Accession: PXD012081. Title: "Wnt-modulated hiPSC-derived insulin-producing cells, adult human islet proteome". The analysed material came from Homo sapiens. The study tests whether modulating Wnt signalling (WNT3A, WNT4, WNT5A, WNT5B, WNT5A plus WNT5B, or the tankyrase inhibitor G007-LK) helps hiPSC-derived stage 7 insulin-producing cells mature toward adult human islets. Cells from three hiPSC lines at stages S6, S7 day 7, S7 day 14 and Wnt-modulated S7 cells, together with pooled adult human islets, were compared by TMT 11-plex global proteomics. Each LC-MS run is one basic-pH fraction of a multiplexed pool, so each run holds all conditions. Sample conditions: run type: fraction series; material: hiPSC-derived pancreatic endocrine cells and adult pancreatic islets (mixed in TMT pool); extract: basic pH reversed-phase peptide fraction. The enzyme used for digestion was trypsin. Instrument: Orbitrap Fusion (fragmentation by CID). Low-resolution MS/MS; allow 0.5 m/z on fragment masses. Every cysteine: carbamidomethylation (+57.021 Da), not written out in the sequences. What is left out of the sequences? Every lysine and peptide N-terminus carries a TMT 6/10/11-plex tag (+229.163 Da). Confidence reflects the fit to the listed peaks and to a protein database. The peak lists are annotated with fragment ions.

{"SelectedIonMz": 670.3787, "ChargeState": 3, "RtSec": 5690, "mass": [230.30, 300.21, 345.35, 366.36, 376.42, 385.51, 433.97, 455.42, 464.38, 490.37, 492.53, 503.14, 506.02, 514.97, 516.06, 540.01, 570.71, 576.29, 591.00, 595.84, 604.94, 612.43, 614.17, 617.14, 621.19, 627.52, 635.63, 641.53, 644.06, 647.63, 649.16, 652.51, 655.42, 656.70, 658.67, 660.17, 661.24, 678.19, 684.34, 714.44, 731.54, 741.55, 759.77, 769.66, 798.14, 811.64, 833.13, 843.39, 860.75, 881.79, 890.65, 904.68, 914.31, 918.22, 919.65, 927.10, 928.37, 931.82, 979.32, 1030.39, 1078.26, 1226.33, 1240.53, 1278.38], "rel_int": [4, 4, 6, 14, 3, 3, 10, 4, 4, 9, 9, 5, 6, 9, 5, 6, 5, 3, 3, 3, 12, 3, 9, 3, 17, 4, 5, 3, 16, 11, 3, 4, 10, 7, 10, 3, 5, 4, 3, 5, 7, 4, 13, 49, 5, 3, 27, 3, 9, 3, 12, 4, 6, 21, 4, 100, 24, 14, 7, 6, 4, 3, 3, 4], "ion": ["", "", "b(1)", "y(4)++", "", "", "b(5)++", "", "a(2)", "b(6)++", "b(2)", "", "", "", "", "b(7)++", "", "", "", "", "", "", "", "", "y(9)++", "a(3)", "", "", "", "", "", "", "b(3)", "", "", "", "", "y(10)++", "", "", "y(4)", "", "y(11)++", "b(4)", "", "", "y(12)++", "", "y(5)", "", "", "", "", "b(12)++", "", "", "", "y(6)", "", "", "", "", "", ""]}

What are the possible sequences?
DFYNPLVAEAQKR
Confidence in the match: 99%